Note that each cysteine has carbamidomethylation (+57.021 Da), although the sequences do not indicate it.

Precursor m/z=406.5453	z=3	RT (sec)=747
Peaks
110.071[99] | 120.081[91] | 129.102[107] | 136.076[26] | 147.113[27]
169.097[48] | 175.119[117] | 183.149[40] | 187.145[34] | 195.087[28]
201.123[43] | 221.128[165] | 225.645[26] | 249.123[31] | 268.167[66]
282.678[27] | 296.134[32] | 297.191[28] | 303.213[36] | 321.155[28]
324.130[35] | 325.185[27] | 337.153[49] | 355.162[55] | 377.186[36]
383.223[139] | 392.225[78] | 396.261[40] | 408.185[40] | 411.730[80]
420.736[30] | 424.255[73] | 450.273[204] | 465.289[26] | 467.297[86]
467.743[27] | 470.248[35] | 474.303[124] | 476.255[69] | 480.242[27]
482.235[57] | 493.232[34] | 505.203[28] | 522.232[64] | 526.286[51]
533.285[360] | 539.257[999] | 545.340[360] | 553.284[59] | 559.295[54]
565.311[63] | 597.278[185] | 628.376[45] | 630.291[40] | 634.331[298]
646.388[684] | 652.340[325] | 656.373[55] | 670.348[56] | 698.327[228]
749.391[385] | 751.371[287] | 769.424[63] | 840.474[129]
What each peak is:
ion	m/z
y1 +R	175.12
y4 +SVL	474.30
y5 +A	545.34
y6 +T	646.39
y7 2+ +H	392.23
y8 +G	840.47
y8 2+	420.74
b2 +TF	249.12
b6 2+	337.15
y6-H2O	628.38
y7-H2O 2+	383.22
y8-H2O 2+	411.73
y9-H2O 2+	476.26
a2	221.13
GHT internal	296.13
EGH internal	324.13
imm(H)	110.07
imm(F)	120.08
What it could be:
1. TFEGHTASVLR | confident
Elemental formula: C53H84N16O17; Calculated monoisotopic mass: 1216.6200 Da; Precursor error: -4.9 ppm; Bonds covered: 7 of 10; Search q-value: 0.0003; From protein: Guanine nucleotide-binding protein subunit beta-like protein (PPAR00522_LOCUS10094, A0A7S0YD85); Order not fixed by the main ion series: T1-F2, S8-L10

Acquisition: The sample is from Polytomella sp. SAG 198.80. Total cell proteins stacked in 12% SDS-PAGE, in-gel trypsin digestion; nanoLC-MS/MS on Ultimate 3000 RSLCnano with C18 column (80 min gradient) and Q Exactive HF; label-free MS1 quantification. Sample conditions: strain: SAG 198.80; material: cells; medium: HBP medium with butyrate (1 gC/L); time: exponential growth phase. The proteins were cleaved with trypsin. Data were collected on Q Exactive HF.